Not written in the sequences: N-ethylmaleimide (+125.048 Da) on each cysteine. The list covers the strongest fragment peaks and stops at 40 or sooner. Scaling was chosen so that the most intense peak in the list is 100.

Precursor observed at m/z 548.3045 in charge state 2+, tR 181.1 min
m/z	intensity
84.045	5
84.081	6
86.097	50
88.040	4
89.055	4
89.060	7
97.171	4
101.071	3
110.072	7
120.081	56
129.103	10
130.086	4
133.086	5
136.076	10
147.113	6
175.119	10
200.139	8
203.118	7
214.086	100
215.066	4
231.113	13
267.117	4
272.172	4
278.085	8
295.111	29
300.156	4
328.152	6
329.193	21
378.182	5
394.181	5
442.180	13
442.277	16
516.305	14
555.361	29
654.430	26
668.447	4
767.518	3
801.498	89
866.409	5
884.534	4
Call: FM[+15.9949]FVLLGPR [0.99]
PTMs: oxidation on M2; Formula: C53H82N12O11S; Monoisotopic mass: 1094.5947 Da; Share of listed intensity explained: 64%; Backbone bonds with an ion: 7 of 8; Measured neutral mass: 1094.594 Da; Order not fixed by the main ion series: F1-M2
Annotation: imm(L/I) 86.097, imm(F) 120.081, y1 175.119, b2-CH4SO 231.113, a2 267.117, y2 272.172, b2 295.111, y3 329.193, b3-CH4SO 378.182, M[+15.9949]FV internal 394.181, b3 442.180, y4 442.277, prec-CH4SO²⁺ 516.305, y5 555.361, y6 654.430, y7 801.498, y8-CH4SO 884.534

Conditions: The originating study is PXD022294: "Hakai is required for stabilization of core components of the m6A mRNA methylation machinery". Sample from Drosophila melanogaster. Sample details: strain: S2R+; material: cells; genotype: control knockdown (lacZ dsRNA). The protein sample was treated with trypsin for digestion. Fragment spectra were generated by HCD and measured on Q Exactive Plus.